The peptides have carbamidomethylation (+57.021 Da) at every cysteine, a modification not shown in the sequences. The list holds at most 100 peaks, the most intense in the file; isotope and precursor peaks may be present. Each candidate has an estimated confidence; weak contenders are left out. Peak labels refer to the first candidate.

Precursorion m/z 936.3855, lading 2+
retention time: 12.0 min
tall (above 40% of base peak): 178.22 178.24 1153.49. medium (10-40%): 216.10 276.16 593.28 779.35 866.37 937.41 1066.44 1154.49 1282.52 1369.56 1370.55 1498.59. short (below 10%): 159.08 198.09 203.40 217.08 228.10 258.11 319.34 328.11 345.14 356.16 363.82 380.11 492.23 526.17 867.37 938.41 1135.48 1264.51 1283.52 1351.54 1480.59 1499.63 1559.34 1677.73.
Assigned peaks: y11 = 1153.49 | y13 = 1369.56 | y8 = 866.37 | y13 M+1 = 1370.55 | y12 = 1282.52 | y7 = 779.35 | y5 = 593.28 | int. SQ = 216.10 | y14 = 1498.59 | y10 = 1066.44 | y11 M+1 = 1154.49 | y2 = 276.16 | y12 M+1 = 1283.52 | y4 = 492.23 | y12-H2O = 1264.51 | y14-H2O = 1480.59 | y11-H2O = 1135.48 | b3-H2O = 228.10 | y13-H2O = 1351.54 | int. SQ-H2O = 198.09 | int. ES = 217.08 | int. QE = 258.11 | b4-H2O = 356.16 | b2 = 159.08
Best candidate: ASSQESESEASGETSEEK (very strong, 99%)
Mods: none; Formula: C71H114N20O39; Mass error: +0.7 ppm; Cleavages seen: 11 of 17

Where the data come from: The sample originates from Arabidopsis thaliana. Co-immunoprecipitation of epitope-tagged ASF1 from young inflorescences; urea digestion with Lys-C and trypsin; C18 desalting; 140 min nano-LC gradient on an in-house ReproSil C18 column; Orbitrap Fusion/Lumos MS/MS. Conditions of this sample: strain: Col-0; method: IP-MS, 140 min gradient, Orbitrap. Cleaved with trypsin. Fragmentation by HCD.